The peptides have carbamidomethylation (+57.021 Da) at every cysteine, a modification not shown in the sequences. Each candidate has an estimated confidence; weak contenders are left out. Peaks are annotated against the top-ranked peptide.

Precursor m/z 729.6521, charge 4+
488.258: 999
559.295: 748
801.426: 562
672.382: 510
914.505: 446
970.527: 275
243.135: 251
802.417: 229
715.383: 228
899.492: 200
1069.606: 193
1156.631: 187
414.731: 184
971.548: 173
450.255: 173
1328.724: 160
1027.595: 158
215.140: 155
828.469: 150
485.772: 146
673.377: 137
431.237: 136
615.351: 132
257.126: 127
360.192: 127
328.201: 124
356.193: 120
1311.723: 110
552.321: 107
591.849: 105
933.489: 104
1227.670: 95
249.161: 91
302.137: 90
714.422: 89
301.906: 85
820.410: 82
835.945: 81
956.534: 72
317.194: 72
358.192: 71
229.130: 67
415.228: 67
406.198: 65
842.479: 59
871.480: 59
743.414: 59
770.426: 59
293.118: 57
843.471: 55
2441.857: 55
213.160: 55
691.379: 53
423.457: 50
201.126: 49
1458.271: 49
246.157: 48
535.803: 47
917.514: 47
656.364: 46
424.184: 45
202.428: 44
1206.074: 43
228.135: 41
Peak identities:
| m/z | ion |
|---|---|
| 213.160 | internal VL |
| 215.140 | internal LT |
| 228.135 | b3 |
| 229.130 | y2-NH3 |
| 243.135 | internal LE |
| 246.157 | y2 |
| 257.126 | internal NAA |
| 302.137 | internal TAE |
| 317.194 | y3 |
| 328.201 | a5 |
| 356.193 | b5 |
| 360.192 | internal PVY |
| 406.198 | internal LEY |
| 431.237 | y4 |
| 488.258 | y5 |
| 552.321 | b7 |
| 559.295 | y6 |
| 615.351 | internal PVYLAA |
| 672.382 | y7 |
| 715.383 | b8 |
| 801.426 | y8 |
| 828.469 | b9 |
| 899.492 | b10 |
| 914.505 | y9 |
| 970.527 | b11 |
| 1027.595 | y10 |
| 1069.606 | b12 |
| 1156.631 | y11 |
| 1227.670 | y12 |
| 1311.723 | b14 |
| 1328.724 | y13 |
Proposed sequence: VGAGAPVYLAAVLEYLTAEILELAGNAAR
Confidence: 0.99
Next best: none
Modifications: none; Elemental formula: C133H215N33O40; Precursor error: -0.4 ppm; Bond coverage: 21 of 28; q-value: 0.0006; Neutral mass: 2914.579 Da

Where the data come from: The sample was prepared from Homo sapiens. Experimental condition: time: 3 h; method: label-free. Protein cleavage by trypsin. The fragments were produced by HCD.